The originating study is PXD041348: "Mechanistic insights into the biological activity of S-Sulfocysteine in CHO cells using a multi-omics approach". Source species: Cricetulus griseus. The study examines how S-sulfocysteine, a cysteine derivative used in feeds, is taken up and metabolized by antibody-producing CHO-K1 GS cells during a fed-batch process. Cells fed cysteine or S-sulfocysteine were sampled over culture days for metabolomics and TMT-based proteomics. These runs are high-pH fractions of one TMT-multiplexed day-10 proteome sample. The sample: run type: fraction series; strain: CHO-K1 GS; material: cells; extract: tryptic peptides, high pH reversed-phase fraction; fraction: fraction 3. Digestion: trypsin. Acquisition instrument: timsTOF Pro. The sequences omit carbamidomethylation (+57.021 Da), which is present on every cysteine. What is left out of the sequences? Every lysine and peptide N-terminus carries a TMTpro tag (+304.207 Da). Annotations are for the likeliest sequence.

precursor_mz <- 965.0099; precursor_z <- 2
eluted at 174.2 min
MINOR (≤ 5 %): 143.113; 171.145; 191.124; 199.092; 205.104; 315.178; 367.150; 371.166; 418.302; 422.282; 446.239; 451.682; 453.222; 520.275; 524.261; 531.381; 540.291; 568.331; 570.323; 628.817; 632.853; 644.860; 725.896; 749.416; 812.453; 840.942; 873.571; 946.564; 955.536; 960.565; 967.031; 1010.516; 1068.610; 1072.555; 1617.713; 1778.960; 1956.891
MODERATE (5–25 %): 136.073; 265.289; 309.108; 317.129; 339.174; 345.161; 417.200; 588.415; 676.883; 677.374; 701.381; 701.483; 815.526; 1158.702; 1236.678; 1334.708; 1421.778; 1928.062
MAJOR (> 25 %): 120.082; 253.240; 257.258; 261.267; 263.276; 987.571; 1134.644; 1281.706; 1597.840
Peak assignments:
b1 +I	418.30
b2 +I	531.38
b3 +G	588.42
b4 +I	701.48
b5 +N	815.53
b7 +GD	987.57
b8 +F	1134.64
b9 +F	1281.71
b12 +ANM	1597.84
b14-NH3	1778.96
int(ANM)	317.13
int(NMV)	345.16
immonium F	120.08
Likeliest peptide: IIGINGDFFANMVVD (confidence 0.99)
Mods: only the fixed ones | Mass error: +0.7 ppm | Intensity explained: 48% | Backbone bonds with an ion: 9 of 14 | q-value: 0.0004 | Termini: one end was not made by the enzyme